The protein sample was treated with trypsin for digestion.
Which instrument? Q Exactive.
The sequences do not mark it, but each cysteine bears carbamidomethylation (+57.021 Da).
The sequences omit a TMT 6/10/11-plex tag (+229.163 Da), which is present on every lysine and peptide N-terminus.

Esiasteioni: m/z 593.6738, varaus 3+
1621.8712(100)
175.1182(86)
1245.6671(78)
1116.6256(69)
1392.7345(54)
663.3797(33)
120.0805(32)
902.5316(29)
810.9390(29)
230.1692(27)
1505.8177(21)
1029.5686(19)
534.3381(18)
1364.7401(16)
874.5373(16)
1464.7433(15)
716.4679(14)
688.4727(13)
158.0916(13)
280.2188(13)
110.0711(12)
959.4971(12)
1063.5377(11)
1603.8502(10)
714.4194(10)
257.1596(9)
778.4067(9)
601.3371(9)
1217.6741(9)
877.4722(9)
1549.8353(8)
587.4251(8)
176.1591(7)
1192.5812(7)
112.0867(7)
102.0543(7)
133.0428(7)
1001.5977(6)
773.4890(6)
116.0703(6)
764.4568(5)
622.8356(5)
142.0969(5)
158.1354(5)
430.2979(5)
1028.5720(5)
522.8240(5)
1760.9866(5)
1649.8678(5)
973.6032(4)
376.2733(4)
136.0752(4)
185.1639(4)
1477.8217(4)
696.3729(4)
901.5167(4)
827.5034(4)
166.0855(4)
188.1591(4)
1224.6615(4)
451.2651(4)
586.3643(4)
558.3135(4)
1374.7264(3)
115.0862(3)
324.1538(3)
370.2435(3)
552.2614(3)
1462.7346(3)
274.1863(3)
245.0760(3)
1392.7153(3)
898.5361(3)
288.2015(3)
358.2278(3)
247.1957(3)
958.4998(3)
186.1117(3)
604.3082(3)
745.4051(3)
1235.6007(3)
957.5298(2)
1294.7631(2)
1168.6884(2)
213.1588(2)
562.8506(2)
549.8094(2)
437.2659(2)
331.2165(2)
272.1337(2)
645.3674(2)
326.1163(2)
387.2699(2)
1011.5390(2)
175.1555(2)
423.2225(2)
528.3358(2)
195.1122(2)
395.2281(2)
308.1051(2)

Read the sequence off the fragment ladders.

At charge 3+, a precursor m/z of 593.6738 gives a neutral mass of 1778.000 Da.

The y-ion series, read from the C-terminus, with a start of 19.018 (water plus a proton):
y1 175.1182: +156.1004 = R
y2 274.1863: +99.0681 = V
y3 387.2699: +113.0836 = L/I
y4 534.3381: +147.0682 = F
y5 663.3797: +129.0416 = E
y6 778.4067: +115.0270 = D
y7 877.4722: +99.0655 = V
y ion 1063.5377: +186.0655 = a mass that would fit W, or A + D, or E + G
y ion 1192.5812: +129.0435 = E
The gap from the last y ion to the whole peptide (MH+) is 586.43, which corresponds to K(+229.16) with the terminal +229.16

b ladder, starting at 1.007 for a proton, read from the N-terminus:
b1 587.4251: +586.4178 = K(+229.16) with the terminal +229.16
b2 716.4679: +129.0428 = E
b3 773.4890: +57.0211 = G
b4 902.5316: +129.0426 = E
b5 1001.5977: +99.0661 = V
b6 1116.6256: +115.0279 = D
b7 1245.6671: +129.0415 = E
b8 1392.7345: +147.0674 = F
b9 1505.8177: +113.0832 = L/I
MH+ - H2O - last b ion: 255.18 = a mass that would fit R + V

Peptide: KEGEVDEFLVR | calculated mass: 1777.998 Da. The mass differences alone cannot distinguish L from I.

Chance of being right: 0.99
Marked peaks: y_1 at 175.1182, b_7 at 1245.6671, b_6 at 1116.6256, b_8 at 1392.7345, y_5 at 663.3797, imm. F at 120.0805, b_4 at 902.5316, whole tag at 230.1692, b_9 at 1505.8177, y_4 at 534.3381, a_8 at 1364.7401, a_4 at 874.5373, b_2 at 716.4679, a_2 at 688.4727, y_1-NH3 at 158.0916, y_9 at 1063.5377, y_2-NH3 at 257.1596, y_6 at 778.4067, a_7 at 1217.6741, y_7 at 877.4722, b_1 at 587.4251, y_10 at 1192.5812, imm. R-NH3 at 112.0867, imm. E at 102.0543, b_5 at 1001.5977, b_3 at 773.4890, a_5 at 973.6032, internal LV-CO at 185.1639, a_9 at 1477.8217, b_8-H2O at 1374.7264, y_3-NH3 at 370.2435, y_2 at 274.1863, internal DE at 245.0760, internal LV at 213.1588, b_6-H2O++ at 549.8094, y_5-H2O at 645.3674, y_3 at 387.2699